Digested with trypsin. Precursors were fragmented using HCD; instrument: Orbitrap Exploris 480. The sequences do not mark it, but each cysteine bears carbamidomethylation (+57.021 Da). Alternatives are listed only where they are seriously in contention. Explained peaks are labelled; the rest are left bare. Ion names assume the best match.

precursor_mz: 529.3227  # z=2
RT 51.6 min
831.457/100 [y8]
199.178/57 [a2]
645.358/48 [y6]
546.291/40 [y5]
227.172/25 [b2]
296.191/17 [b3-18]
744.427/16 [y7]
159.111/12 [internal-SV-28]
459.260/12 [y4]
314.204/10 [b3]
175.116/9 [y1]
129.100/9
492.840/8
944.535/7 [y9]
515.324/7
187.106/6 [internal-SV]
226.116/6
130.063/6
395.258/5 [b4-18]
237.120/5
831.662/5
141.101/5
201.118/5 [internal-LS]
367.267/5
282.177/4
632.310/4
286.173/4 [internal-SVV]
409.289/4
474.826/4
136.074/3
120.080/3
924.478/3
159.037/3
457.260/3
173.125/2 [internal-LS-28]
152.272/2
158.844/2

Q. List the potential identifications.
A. LLSVVSGLNR [secure, 99%]